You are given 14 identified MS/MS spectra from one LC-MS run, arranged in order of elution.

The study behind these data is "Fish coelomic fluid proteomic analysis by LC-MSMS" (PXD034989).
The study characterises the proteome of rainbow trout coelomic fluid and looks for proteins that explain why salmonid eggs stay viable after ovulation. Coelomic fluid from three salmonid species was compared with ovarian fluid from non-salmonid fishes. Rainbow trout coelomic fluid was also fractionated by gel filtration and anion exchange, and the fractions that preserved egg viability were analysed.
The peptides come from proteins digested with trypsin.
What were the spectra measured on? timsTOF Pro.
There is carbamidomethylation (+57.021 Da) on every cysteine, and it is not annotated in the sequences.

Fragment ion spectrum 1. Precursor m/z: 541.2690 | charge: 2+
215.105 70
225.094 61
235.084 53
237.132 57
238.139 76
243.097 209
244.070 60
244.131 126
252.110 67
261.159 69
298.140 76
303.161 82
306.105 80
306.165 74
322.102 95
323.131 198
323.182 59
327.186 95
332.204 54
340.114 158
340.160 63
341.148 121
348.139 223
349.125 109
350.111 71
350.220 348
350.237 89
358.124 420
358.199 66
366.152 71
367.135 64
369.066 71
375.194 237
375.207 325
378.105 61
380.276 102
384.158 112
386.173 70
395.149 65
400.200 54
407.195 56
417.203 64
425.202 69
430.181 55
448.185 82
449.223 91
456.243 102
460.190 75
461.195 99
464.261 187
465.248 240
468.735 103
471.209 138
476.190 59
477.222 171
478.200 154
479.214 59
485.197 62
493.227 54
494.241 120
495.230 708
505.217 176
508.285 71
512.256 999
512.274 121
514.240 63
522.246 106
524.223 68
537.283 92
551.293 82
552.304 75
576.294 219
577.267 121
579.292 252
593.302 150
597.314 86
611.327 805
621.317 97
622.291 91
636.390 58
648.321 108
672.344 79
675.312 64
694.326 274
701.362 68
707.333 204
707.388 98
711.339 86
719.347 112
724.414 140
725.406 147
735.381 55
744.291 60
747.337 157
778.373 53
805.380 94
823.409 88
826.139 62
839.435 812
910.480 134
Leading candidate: FLNMVNGMR (fairly high)
Molecular formula: C46H76N14O12S2; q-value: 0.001; Residues whose order the peaks leave open: F1-L2, M8-R9
Annotation: 261.159 = b2, 306.165 = y2, 375.207 = b3, 460.190 = y4-NH3, 477.222 = y4, 576.294 = y5, 707.333 = y6, 719.347 = b6

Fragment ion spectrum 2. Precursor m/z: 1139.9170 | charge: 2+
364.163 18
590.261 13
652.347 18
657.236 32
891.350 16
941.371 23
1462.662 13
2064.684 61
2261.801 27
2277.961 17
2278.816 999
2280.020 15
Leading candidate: TLQCSGEDDCGDM[Oxidation]SDEVGCK (fairly high)
Molecular formula: C84H135N25O41S4; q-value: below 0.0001; Residues whose order the peaks leave open: T1-L2, Q3-S5, G6-D8, D9-D12, M13-V17, G18-K20
Annotation: 364.163 = y3, 590.261 = b5, 891.350 = b8, 941.371 = y8, 2064.684 = y18, 2278.816 = parent

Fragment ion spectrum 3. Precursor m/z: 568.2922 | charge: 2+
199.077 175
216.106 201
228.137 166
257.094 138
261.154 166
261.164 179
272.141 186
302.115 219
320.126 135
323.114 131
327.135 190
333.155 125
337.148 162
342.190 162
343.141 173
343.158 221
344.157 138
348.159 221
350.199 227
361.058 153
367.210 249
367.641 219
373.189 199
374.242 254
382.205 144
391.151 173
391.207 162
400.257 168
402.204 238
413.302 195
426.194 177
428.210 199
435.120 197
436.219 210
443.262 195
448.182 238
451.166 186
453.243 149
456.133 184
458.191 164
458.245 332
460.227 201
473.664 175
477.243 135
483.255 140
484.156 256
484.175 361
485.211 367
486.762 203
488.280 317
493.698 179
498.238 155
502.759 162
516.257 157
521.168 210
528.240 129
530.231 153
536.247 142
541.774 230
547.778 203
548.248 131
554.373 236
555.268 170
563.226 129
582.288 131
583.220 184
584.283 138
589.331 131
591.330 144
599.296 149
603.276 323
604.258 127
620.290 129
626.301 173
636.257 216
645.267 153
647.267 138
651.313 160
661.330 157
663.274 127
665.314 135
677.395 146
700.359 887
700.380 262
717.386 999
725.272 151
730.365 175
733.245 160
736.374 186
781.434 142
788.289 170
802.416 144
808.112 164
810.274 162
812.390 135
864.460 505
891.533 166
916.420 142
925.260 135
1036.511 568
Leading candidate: VDGFQTNINK (high)
Molecular formula: C49H78N14O17; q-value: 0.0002; Residues whose order the peaks leave open: D2-G3, N9-K10
Annotation: 261.154 = y2, 320.126 = int(DGF), 333.155 = int(GFQ), 344.157 = int(QTN), 350.199 = y6-H2O++, 374.242 = y3, 448.182 = int(DGFQ), 488.280 = y4, 530.231 = b5-NH3, 589.331 = y5, 700.359 = y6-NH3, 717.386 = y6, 864.460 = y7, 1036.511 = y9

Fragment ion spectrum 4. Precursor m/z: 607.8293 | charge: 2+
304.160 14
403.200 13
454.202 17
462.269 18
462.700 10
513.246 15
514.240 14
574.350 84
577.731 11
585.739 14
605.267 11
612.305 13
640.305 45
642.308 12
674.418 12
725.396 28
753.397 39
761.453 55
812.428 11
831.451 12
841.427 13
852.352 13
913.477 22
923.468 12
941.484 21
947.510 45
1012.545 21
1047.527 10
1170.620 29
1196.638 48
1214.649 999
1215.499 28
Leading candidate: [Gln->pyro-Glu]-QRGESVISTVR (high)
Molecular formula: C50H87N17O18; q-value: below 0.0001; Residues whose order the peaks leave open: Q1-R2, G3-E4, S8-T9, V10-R11
Annotation: 454.202 = b4, 462.269 = y4, 640.305 = b6, 674.418 = y6, 725.396 = a7, 753.397 = b7, 761.453 = y7, 913.477 = a9, 923.468 = b9-H2O, 941.484 = b9, 947.510 = y9, 1214.649 = parent

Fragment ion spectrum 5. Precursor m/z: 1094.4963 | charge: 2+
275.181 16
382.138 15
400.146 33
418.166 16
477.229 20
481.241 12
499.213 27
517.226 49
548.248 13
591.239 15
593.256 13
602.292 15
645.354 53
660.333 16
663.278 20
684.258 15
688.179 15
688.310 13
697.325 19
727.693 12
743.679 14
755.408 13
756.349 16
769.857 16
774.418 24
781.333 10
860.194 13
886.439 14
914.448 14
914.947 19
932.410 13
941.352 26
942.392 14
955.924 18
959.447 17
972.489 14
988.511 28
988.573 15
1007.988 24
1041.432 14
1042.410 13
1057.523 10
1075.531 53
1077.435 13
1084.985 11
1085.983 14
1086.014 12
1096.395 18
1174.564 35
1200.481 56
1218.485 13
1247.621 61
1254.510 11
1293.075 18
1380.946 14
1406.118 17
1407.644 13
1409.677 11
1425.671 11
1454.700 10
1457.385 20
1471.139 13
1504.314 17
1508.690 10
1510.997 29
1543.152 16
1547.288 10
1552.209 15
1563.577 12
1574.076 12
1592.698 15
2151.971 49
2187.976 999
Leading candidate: SADSGVYTCTASSQQQLEQK (fairly high)
Molecular formula: C88H142N26O37S; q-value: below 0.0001; Residues whose order the peaks leave open: S1-V6, S13-Q15, Q16-K20
Annotation: 400.146 = b5-H2O, 499.213 = b6-H2O, 517.226 = b6, 645.354 = y5, 755.408 = y6-H2O, 781.333 = b8, 941.352 = b9, 988.511 = y8, 1042.410 = b10, 1057.523 = y9-H2O, 1075.531 = y9, 1085.983 = parent-NH3++, 1200.481 = b12, 1247.621 = y11, 1407.644 = y12, 1508.690 = y13, 2187.976 = parent

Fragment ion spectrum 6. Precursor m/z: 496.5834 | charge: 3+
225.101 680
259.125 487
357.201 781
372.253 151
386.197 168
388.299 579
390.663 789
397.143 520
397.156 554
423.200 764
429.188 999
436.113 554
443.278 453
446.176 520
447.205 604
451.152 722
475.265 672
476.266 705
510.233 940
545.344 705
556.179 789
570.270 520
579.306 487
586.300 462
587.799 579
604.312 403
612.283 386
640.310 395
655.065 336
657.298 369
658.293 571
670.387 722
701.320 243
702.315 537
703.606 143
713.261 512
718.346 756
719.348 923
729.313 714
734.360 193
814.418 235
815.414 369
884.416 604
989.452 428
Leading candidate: SHGDIFLNENSVR (fairly high)
Molecular formula: C63H98N20O22; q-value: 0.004; Residues whose order the peaks leave open: S1-H2, G3-D4, N10-R13
Annotation: 225.101 = b2, 397.143 = b4, 423.200 = int(HGDI), 475.265 = y4, 510.233 = b5, 586.300 = y5-H2O, 604.312 = y5, 657.298 = b6, 701.320 = y6-NH3, 718.346 = y6, 814.418 = y7-NH3, 884.416 = b8

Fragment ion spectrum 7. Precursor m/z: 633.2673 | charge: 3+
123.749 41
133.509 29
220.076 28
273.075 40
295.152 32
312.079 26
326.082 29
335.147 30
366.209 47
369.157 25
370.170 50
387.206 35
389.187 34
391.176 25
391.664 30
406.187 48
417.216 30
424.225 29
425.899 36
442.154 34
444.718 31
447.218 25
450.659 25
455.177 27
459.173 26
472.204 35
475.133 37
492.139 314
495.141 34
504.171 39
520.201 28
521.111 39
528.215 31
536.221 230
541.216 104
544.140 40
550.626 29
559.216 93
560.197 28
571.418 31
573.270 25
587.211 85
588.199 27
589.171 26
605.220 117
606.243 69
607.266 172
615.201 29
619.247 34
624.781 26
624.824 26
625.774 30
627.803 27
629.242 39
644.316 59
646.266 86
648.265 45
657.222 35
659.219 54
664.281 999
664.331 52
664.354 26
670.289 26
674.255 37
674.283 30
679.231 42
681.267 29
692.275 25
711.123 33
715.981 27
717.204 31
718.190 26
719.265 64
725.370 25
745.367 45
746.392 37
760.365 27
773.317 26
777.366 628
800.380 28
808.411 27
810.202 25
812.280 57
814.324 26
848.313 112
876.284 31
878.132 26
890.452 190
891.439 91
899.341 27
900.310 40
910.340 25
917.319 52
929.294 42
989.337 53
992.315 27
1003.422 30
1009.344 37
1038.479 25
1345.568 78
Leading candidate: SCEDINECLLGASNCR (high)
Molecular formula: C72H120N24O30S3; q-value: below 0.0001; Residues whose order the peaks leave open: S1-D4, S13-N14, C15-R16
Annotation: 220.076 = a2, 335.147 = y2, 387.206 = int(CLL), 389.187 = y7++, 472.204 = int(EDIN), 492.139 = b4, 536.221 = y4, 587.211 = b5-H2O, 605.220 = b5, 607.266 = y5, 646.266 = y6-H2O, 664.281 = y6, 719.265 = b6, 777.366 = y7, 848.313 = b7, 890.452 = y8

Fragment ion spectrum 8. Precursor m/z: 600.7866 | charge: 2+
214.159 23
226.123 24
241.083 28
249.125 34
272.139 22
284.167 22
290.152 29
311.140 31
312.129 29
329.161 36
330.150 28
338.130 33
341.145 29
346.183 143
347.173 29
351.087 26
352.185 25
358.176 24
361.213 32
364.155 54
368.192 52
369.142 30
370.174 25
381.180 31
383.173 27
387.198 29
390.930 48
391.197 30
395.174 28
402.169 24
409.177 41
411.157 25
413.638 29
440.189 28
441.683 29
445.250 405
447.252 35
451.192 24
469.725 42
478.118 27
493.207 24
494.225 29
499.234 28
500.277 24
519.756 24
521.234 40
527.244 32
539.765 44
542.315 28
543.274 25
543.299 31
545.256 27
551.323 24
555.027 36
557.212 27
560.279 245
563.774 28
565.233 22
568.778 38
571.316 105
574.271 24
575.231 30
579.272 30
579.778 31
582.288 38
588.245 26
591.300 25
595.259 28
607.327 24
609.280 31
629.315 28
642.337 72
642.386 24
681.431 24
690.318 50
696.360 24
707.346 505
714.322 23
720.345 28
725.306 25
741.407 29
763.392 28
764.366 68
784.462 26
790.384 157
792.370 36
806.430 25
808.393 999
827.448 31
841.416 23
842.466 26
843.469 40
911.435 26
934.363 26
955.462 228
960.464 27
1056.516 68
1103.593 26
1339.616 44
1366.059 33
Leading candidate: GSTFTFDVGNR (high)
Molecular formula: C52H77N15O18; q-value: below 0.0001; Residues whose order the peaks leave open: G1-S2, G9-R11
Annotation: 249.125 = int(TF), 272.139 = y2-NH3, 329.161 = y3-NH3, 346.183 = y3, 445.250 = y4, 469.725 = y8-NH3++, 494.225 = b5, 519.756 = y9-H2O++, 560.279 = y5, 690.318 = y6-NH3, 707.346 = y6, 790.384 = y7-H2O, 808.393 = y7, 955.462 = y8, 1056.516 = y9

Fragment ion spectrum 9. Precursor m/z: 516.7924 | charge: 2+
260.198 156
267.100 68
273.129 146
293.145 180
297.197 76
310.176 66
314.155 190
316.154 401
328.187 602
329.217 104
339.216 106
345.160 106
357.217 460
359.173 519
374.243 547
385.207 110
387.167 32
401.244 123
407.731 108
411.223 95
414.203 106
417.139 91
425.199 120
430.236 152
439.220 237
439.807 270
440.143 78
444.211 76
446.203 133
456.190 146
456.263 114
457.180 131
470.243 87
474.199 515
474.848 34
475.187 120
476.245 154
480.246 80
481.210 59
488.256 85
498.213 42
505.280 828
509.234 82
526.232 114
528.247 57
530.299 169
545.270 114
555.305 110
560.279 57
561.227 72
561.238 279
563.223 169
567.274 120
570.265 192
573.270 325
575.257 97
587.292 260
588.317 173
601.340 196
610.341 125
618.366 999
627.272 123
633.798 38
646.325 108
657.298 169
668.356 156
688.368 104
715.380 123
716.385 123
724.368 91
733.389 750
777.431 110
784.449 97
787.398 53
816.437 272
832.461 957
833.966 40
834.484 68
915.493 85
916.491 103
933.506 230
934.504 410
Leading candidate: VTVDLMNLK (high)
Molecular formula: C45H81N11O14S; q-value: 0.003; Residues whose order the peaks leave open: L8-K9
Annotation: 260.198 = y2, 316.154 = int(TVD), 328.187 = int(VDL), 357.217 = y3-NH3, 359.173 = int(LMN), 374.243 = y3, 407.731 = y7-H2O++, 474.199 = int(DLMN), 488.256 = y4-NH3, 505.280 = y4, 601.340 = y5-NH3, 618.366 = y5, 715.380 = y6-H2O, 733.389 = y6, 832.461 = y7, 915.493 = y8-H2O, 916.491 = y8-NH3, 933.506 = y8

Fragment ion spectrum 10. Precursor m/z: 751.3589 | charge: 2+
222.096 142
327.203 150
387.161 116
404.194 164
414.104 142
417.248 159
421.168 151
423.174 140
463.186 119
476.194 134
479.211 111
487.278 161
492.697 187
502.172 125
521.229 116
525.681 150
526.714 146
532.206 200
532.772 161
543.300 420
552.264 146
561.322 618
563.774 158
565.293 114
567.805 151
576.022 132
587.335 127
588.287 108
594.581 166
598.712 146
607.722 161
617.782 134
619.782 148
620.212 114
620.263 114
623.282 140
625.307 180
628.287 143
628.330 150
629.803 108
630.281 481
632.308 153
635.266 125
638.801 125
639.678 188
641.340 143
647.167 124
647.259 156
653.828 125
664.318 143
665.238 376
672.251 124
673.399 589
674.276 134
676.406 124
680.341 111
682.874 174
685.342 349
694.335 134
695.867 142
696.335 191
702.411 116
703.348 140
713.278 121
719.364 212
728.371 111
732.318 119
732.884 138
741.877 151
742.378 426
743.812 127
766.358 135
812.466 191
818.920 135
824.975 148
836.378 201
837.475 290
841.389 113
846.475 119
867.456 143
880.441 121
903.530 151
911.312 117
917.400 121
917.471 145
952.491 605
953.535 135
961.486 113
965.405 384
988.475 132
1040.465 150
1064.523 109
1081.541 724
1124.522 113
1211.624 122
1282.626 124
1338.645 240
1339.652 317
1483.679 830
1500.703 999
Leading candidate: YGAEEDYLSIDVK (fairly high)
Molecular formula: C67H100N14O25; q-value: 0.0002; Residues whose order the peaks leave open: G2-E4, Y7-L8, S9-K13
Annotation: 421.168 = b4, 532.206 = b5-H2O, 561.322 = y5, 632.308 = y11-H2O++, 665.238 = b6, 837.475 = y7, 952.491 = y8, 1064.523 = y9-NH3, 1081.541 = y9, 1338.645 = y12, 1339.652 = y12 isotope

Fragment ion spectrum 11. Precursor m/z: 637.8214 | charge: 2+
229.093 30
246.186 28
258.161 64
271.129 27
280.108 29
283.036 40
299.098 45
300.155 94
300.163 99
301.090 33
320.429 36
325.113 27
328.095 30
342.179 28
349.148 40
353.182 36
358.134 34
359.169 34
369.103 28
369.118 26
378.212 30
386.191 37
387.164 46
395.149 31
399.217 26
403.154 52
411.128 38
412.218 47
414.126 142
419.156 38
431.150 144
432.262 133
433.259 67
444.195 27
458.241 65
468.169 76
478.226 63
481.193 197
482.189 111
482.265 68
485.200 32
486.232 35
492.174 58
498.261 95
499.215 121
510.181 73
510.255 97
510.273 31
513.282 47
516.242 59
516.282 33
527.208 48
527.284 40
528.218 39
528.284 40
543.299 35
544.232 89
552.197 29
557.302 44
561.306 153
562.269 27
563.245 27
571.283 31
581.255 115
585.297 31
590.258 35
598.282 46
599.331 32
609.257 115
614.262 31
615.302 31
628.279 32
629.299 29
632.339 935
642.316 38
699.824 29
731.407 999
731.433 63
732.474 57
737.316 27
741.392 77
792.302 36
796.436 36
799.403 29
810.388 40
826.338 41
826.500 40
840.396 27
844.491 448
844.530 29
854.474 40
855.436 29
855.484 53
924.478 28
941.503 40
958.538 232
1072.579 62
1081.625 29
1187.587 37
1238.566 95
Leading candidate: SDNNLVAEWVK (high)
Molecular formula: C56H87N15O19; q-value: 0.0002; Residues whose order the peaks leave open: W9-K11
Annotation: 229.093 = int(NN), 299.098 = b3-H2O, 300.155 = int(VAE), 342.179 = int(NNL), 387.164 = int(AEW), 403.154 = a4, 414.126 = b4-NH3, 431.150 = b4, 432.262 = y3, 486.232 = int(VAEW), 516.242 = a5, 527.208 = b5-NH3, 528.284 = y9-NH3++, 543.299 = y4-H2O, 544.232 = b5, 561.306 = y4, 585.297 = y10-H2O++, 615.302 = y5-NH3, 629.299 = parent-NH3++, 632.339 = y5, 731.407 = y6, 844.491 = y7, 941.503 = y8-NH3, 958.538 = y8, 1072.579 = y9, 1187.587 = y10

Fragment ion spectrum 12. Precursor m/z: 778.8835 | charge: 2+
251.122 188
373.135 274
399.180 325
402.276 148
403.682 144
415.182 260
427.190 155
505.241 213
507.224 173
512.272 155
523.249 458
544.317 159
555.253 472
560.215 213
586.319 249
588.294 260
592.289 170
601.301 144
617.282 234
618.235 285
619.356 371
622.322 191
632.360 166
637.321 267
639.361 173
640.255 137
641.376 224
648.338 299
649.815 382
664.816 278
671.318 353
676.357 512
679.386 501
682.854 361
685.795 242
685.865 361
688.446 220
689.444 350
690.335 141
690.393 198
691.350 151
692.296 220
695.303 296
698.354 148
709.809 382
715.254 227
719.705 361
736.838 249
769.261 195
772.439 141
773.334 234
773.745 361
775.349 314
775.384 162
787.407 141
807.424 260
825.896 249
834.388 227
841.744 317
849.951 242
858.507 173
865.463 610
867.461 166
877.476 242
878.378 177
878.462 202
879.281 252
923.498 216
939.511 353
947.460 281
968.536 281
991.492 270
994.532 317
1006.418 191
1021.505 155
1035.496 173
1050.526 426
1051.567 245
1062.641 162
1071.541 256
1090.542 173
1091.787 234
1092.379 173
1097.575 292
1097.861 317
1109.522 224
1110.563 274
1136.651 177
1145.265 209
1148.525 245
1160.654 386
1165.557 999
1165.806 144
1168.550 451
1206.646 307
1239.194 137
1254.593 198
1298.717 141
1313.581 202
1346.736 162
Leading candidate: MFIDGQWYNGVVK (fairly high)
Molecular formula: C73H105N17O19S; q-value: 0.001; Residues whose order the peaks leave open: M1-I3, G5-Q6, Y8-N9, G10-K13
Annotation: 251.122 = a2, 402.276 = y4, 507.224 = b4, 679.386 = y6, 692.296 = b6, 865.463 = y7, 878.378 = b7, 1050.526 = y9, 1148.525 = y10-NH3, 1165.557 = y10

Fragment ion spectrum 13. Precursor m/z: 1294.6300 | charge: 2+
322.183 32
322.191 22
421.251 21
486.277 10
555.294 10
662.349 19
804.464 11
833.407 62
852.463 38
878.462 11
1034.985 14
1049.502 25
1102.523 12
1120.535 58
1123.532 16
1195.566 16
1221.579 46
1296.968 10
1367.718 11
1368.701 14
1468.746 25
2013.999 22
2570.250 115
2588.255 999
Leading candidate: VVFSAASGGGDTATGPFNTDTTLVFR (fairly high)
Molecular formula: C114H174N30O39; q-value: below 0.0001; Residues whose order the peaks leave open: F3-S7, D11-T12, G15-L23, F25-R26
Annotation: 322.191 = y2, 421.251 = y3, 486.277 = b5-H2O, 662.349 = b7, 833.407 = b10, 1049.502 = b12, 1102.523 = b13-H2O, 1120.535 = b13, 1195.566 = y24++, 1221.579 = b14, 1367.718 = y12, 1468.746 = y13, 2588.255 = parent

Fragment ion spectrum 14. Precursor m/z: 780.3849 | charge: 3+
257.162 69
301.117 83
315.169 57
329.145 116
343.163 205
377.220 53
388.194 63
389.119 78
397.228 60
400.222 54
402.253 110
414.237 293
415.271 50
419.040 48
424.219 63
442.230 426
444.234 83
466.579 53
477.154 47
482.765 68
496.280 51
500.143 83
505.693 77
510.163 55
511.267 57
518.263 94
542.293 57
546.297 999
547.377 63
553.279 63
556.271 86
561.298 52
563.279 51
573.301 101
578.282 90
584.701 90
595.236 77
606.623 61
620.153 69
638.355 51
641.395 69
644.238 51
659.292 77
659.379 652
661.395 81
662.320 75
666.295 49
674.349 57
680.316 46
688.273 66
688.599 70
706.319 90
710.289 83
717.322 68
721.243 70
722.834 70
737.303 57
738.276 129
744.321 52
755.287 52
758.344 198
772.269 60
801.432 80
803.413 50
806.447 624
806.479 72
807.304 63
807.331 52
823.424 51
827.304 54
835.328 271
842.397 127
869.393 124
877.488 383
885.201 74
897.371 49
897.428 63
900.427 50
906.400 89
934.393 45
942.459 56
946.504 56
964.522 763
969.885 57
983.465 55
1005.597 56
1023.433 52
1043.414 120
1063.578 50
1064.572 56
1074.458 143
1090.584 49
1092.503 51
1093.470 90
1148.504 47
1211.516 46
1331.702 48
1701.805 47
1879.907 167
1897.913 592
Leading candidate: DIGGVPVYGECEVSAFIGSQVR (fairly high)
Molecular formula: C102H159N27O34S; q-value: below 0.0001; Residues whose order the peaks leave open: D1-G4, P6-V7, Y8-E12, G18-S19, Q20-R22
Annotation: 257.162 = y2-NH3, 315.169 = a4, 343.163 = b4, 402.253 = y3, 414.237 = a5, 424.219 = b5-H2O, 442.230 = b5, 482.765 = y9++, 510.163 = int(YGEC), 546.297 = y5, 638.355 = b7, 659.379 = y6, 806.447 = y7, 842.397 = y15-H2O++, 877.488 = y8, 946.504 = y9-H2O, 964.522 = y9, 1063.578 = y10, 1701.805 = y15, 1879.907 = y17-H2O, 1897.913 = y17